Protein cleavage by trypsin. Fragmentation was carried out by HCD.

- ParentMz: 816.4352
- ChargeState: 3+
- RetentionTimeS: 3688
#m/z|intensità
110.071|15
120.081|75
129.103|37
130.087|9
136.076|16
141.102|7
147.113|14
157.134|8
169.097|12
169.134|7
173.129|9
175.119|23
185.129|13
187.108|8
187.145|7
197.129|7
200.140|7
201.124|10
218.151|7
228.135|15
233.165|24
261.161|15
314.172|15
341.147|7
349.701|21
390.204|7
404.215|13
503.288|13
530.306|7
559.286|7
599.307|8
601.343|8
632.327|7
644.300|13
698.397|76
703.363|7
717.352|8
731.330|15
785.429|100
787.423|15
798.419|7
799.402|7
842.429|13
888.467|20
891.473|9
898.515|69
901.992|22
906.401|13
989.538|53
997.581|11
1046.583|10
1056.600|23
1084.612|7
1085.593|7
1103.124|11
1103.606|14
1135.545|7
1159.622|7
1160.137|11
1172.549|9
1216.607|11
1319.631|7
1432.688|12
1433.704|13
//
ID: IFEFLHTPSSGFSVISPANLQR (prob. 90%)
Elemental formula: C113H171N29O32 | Mass error: +7.9 ppm | Share of listed intensity explained: 55% | Bonds covered: 13 of 21 | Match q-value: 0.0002
What each peak is:
110.071  Imm-H
120.081  Imm-F
141.102  int. PA-CO
169.097  int. PA
173.129  int. IS-CO
175.119  y1
187.108  int. SV
200.140  int. NL-CO
201.124  int. IS
228.135  int. NL
233.165  a2
261.161  b2
349.701  y6++
390.204  b3
530.306  y4
601.343  y5
698.397  y6
785.429  y7
787.423  b6
888.467  b7
898.515  y8
997.581  y9
1084.612  y10
1216.607  b11
1432.688  b13-H2O